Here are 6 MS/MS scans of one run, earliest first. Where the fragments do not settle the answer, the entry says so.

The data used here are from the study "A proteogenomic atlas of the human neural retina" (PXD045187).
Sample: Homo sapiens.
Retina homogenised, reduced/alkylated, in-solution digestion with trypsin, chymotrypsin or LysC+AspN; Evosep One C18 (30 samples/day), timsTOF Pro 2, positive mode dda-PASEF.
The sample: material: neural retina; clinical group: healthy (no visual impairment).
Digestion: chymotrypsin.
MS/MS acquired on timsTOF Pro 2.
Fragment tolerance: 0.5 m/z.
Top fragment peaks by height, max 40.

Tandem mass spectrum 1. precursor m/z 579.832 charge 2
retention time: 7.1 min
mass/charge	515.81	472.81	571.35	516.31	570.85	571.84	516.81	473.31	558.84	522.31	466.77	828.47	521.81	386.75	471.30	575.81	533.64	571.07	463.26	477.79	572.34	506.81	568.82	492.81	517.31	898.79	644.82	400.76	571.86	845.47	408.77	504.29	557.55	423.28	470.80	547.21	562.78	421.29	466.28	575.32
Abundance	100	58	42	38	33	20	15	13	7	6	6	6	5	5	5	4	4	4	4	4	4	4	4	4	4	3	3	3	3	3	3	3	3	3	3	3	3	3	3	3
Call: unidentified

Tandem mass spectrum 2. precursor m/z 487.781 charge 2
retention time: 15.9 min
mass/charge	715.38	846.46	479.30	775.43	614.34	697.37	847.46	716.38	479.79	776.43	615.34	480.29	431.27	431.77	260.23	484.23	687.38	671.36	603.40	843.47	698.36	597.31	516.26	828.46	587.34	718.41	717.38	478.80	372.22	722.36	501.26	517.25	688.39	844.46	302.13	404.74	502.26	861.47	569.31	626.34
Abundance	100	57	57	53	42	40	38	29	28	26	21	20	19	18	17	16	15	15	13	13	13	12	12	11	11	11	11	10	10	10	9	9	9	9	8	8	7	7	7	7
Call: KAGDELTKL
Chance of being right: 0.99
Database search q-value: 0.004
Taxon: Homo sapiens
Residues the ladder does not order: none
Peak labels: 260.23 [y2], 302.13 [y5^2], 372.22 [b4], 478.80 [parent-H2O^2], 484.23 [b5-NH3], 501.26 [b5], 597.31 [b6-NH3], 603.40 [y5], 614.34 [b6], 615.34 [b6 13C], 687.38 [a7], 697.37 [b7-H2O], 715.38 [b7], 716.38 [b7 13C], 718.41 [y6], 775.43 [y7], 776.43 [y7 13C], 828.46 [y8-H2O], 843.47 [b8], 844.46 [b8 13C], 846.46 [y8], 847.46 [y8 13C]

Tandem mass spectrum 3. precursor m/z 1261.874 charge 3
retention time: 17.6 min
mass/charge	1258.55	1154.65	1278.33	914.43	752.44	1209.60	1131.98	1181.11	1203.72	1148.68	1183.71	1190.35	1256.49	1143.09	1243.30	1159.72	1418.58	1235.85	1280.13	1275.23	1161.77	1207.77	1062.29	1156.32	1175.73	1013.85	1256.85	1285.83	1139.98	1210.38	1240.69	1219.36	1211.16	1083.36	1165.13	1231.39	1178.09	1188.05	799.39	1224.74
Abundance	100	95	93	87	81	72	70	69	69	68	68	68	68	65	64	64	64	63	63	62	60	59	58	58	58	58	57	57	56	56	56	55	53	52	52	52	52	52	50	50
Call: not identified

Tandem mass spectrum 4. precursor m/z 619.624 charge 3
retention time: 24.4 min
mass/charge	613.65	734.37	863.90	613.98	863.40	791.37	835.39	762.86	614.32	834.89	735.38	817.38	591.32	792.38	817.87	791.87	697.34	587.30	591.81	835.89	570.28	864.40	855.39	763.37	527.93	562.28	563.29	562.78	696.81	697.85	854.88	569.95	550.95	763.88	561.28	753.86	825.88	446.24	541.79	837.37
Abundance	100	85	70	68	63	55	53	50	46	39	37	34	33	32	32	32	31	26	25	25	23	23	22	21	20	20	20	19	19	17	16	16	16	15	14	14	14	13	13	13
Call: QRTGGSFPGGHVPDMGSGL
Chance of being right: 0.98
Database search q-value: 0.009
Taxon: Homo sapiens
Residues the ladder does not order: Q1-S6, P8-H11, P13-D14
Peak labels: 446.24 [y5-H2O], 541.79 [b11^2], 561.28 [y6-H2O], 562.28 [y12^2], 587.30 [b6], 591.32 [b12^2], 613.65 [parent-H2O^3], 697.34 [b14^2], 734.37 [b7], 735.38 [b7 13C], 762.86 [b15^2], 791.37 [b16^2], 834.89 [b17^2], 863.40 [b18^2]

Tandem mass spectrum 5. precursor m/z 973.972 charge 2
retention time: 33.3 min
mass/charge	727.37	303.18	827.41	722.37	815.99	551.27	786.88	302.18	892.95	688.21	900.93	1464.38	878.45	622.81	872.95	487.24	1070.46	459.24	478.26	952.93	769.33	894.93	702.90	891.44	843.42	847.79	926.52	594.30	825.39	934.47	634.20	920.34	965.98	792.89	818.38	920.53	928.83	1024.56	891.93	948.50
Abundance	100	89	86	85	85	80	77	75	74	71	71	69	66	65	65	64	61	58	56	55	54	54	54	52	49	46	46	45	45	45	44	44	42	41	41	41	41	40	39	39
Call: none found

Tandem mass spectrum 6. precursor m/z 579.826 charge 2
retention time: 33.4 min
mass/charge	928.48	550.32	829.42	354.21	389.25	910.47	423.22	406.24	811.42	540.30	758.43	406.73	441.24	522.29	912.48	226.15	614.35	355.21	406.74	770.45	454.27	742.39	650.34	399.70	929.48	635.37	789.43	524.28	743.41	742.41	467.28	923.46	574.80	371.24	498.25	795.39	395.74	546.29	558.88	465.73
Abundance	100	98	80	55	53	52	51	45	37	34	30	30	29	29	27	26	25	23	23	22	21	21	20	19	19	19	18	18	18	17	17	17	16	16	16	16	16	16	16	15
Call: not identified